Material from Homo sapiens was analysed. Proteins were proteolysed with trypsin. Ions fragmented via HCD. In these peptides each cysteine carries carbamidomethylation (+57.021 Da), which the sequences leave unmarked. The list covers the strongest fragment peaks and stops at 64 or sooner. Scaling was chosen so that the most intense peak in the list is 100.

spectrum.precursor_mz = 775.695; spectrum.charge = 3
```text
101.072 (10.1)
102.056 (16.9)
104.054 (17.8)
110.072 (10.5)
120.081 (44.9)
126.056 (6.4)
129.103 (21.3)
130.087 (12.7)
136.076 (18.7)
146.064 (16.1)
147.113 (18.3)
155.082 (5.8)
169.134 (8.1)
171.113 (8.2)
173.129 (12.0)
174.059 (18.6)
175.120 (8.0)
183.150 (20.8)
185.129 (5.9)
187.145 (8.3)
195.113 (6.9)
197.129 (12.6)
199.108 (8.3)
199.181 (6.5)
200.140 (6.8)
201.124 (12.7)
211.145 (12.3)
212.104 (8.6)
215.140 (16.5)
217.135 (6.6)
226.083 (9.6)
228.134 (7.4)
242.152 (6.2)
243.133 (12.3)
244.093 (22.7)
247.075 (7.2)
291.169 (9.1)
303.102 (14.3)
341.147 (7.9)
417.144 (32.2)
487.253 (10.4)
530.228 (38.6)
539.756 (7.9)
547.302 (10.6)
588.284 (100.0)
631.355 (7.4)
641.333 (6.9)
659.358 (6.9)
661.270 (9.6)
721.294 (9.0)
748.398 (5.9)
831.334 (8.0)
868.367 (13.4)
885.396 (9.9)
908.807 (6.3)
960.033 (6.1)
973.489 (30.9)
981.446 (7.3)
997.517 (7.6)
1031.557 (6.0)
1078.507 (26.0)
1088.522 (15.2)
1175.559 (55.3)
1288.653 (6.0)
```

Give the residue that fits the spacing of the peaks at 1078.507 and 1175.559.
The gap comes to 97.052. The residue that fits is proline (P), residue mass 97.053.

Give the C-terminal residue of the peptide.
Lysine, symbol K.

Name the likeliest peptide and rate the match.
(ac)-MENLMTSSTLPPLFADEDGSK
Confidence: very strong, 99%

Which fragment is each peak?
y1 at 147.113, y3 at 291.169, y8 at 868.367, y9 at 981.446, y10 at 1078.507, y10++ at 539.756, y11 at 1175.559, y11++ at 588.284, y12 at 1288.653, b1 at 174.059, b2 at 303.102, b3 at 417.144, b4 at 530.228, b5 at 661.270, y1-H2O at 129.103, y1-NH3 at 130.087, b7-H2O at 831.334, a1 at 146.064, int LP-CO at 183.150, int TL-CO at 187.145, int PP at 195.113, int TL-H2O at 197.129, int NL-CO at 200.140, int LP at 211.145, int TL at 215.140, int EN-H2O at 226.083, int NL at 228.134, int EN at 244.093, int PPLFAD at 641.333, immonium E at 102.056, immonium M at 104.054, immonium F at 120.081

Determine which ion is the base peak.
Assignment for m/z 588.284: y11++, i.e. the last 11 residues (PPLFADEDGSK), charge 2+.